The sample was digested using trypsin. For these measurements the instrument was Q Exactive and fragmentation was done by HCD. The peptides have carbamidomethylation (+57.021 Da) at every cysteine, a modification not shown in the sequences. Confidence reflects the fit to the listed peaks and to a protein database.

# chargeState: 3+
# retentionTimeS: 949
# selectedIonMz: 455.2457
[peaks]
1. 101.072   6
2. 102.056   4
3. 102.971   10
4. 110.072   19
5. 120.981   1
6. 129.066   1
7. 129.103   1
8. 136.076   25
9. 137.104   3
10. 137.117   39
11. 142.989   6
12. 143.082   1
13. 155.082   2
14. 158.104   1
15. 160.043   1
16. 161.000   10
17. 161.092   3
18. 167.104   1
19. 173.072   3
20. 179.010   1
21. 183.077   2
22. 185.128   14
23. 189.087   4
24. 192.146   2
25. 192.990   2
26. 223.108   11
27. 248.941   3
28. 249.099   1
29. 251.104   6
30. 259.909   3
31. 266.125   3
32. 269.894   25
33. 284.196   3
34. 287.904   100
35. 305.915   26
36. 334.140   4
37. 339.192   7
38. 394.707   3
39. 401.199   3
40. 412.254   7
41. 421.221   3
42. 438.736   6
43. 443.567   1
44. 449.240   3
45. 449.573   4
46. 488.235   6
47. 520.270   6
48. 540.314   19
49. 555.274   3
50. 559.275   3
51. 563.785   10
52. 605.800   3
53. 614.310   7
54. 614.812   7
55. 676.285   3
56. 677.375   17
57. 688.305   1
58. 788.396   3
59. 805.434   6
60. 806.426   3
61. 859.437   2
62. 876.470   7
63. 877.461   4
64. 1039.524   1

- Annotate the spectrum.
  185.128 = y1+; 284.196 = y2+; 412.254 = y3+; 540.314 = y4+; 677.375 = y5+; 339.192 = y5++; 805.434 = y6+; 876.470 = y7+; 438.736 = y7++; 1039.524 = y8+; 520.270 = y8++; 563.785 = y9++; 614.310 = y10++; 788.396 = y6-NH3+; 394.707 = y6-NH3++; 859.437 = y7-NH3+; 555.274 = y9-NH3++; 605.800 = y10-NH3++; 449.240 = precursor-H2O+++; 449.573 = precursor-NH3+++; 101.072 = Q immonium; 110.072 = H immonium; 136.076 = Y immonium; 614.812 = y10++ iso1

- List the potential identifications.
  K(+8)TSYAQHQQVR(+10)
Confidence in the match: 99%